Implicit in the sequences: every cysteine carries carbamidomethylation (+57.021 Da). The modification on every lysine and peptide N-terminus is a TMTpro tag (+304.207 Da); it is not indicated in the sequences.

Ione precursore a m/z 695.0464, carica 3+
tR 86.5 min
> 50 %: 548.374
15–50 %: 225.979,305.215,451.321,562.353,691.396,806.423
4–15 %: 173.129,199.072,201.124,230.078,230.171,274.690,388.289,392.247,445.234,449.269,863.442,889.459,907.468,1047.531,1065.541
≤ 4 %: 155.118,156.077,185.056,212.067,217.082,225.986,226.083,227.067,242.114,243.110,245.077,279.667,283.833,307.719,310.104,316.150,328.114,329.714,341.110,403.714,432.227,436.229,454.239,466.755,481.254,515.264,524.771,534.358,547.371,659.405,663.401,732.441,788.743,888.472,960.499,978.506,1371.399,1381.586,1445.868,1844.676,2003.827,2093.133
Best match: SGLEDTASLDNQPK (0.99)
Mods: only the fixed ones | Monoisotopic mass: 2082.1090 Da | Bonds covered: 10 of 13 | Organism: Rattus norvegicus | Order taken from the database: L9-Q12
Fragment ions:
173.129,int SL-CO
199.072,int DT-H2O
201.124,int SL
217.082,int DT
227.067,int ED-H2O
230.078,int DN
243.110,int NQ
245.077,int ED
274.690,y2++
305.215,cleaved tag
316.150,int SLD
392.247,b1
449.269,b2
451.321,y1
534.358,a3
548.374,y2
562.353,b3
659.405,y3-NH3
663.401,a4
691.396,b4
806.423,b5
888.472,y5-NH3
889.459,b6-H2O
907.468,b6
960.499,b7-H2O
978.506,b7
1047.531,b8-H2O
1065.541,b8

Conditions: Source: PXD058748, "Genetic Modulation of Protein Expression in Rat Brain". The sample comes from Rattus norvegicus. Proteins were cut into peptides with trypsin. Data were collected with HCD fragmentation on Orbitrap Fusion.